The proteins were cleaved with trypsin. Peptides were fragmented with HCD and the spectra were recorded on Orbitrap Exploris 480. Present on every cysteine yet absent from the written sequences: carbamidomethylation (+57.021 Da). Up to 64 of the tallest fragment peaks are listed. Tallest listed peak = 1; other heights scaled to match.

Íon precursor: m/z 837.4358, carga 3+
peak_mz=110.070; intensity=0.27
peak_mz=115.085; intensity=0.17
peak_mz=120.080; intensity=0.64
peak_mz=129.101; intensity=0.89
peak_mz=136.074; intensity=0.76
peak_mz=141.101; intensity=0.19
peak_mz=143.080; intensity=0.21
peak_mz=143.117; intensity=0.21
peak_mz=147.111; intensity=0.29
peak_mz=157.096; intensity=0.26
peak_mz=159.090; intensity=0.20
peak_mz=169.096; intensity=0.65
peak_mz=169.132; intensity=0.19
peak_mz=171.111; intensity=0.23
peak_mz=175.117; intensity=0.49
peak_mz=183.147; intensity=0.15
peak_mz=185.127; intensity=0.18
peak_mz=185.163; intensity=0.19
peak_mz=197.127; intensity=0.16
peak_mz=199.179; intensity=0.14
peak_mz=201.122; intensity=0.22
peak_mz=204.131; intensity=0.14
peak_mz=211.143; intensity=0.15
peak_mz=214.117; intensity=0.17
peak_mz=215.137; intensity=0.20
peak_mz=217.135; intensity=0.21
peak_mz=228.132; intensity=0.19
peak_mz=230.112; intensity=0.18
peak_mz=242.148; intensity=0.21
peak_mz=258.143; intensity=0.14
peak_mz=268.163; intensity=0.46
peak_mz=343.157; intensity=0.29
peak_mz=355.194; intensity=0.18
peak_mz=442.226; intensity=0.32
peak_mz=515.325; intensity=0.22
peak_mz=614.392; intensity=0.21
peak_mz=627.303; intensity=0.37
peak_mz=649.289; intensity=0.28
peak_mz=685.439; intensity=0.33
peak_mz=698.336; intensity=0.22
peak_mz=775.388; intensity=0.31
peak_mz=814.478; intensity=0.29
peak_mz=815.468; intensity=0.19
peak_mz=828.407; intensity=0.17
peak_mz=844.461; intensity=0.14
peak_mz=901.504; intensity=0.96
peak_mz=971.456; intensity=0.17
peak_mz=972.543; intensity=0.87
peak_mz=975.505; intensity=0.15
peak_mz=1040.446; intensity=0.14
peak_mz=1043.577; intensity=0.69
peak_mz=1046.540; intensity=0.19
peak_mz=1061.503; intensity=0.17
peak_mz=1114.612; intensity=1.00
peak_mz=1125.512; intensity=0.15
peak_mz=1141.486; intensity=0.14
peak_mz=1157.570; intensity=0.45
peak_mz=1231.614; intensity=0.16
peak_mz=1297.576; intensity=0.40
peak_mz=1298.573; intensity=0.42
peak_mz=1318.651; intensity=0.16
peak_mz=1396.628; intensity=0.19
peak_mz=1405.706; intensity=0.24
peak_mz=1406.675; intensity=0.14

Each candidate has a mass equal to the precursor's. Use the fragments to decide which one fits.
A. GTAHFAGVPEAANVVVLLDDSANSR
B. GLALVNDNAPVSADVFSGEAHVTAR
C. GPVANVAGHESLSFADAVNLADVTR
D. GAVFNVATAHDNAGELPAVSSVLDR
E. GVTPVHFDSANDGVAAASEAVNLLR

The answer is GVTPVHFDSANDGVAAASEAVNLLR, option E.

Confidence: fairly high
Fragment matches:
ion	m/z
y_1	175.117
y_4	515.325
y_5	614.392
y_6	685.439
y_7	814.478
y_8	901.504
y_9	972.543
y_10	1043.577
y_11	1114.612
b_2	157.096
b_3	258.143
b_4	355.194
b_11	1125.512
b_13	1297.576
b_13 2+	649.289
b_14	1396.628
a_2	129.101
internal-AA-CO	115.085
internal-AA	143.080
internal-VA-CO	143.117
internal-PV-CO	169.132
internal-VA	171.111
internal-PV	197.127
internal-VT	201.122
internal-VN	214.117
internal-NL	228.132
internal-AAS	230.112
internal-VAA	242.148
internal-DGVA	343.157
immonium H	110.070
immonium F	120.080
b_13 13C	1298.573